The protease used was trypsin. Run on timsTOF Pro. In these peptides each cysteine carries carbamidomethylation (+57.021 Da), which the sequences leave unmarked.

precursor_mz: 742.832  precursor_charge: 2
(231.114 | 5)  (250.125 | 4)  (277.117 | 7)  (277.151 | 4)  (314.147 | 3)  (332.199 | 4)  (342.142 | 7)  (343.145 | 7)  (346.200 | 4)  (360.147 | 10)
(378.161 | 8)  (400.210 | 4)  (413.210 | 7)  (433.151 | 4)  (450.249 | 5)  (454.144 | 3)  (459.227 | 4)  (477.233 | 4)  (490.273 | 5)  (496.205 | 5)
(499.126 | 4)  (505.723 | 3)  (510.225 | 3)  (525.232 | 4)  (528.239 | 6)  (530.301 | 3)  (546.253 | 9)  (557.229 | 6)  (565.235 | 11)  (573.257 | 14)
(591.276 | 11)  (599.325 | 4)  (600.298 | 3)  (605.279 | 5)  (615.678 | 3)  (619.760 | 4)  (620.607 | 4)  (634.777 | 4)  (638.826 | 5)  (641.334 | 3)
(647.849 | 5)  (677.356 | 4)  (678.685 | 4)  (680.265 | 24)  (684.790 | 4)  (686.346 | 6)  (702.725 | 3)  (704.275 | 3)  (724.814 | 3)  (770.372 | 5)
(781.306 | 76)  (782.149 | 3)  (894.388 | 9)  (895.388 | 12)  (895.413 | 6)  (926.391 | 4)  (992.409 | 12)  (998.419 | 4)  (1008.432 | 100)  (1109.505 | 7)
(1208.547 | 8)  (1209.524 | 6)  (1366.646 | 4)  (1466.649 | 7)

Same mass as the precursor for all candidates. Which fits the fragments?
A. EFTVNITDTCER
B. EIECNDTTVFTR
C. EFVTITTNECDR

Pick A, EFTVNITDTCER. Matched b and y ion counts: 10 for A, 2 for B and 5 for C.

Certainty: confident
Assignments: 565.235: y4, 680.265: y5, 781.306: y6, 894.388: y7, 1008.432: y8, 1208.547: y10, 277.117: b2, 378.161: b3, 477.233: b4, 591.276: b5, 496.205: y8-NH3²⁺, 360.147: b3-H2O, 459.227: b4-H2O, 573.257: b5-H2O, 686.346: b6-H2O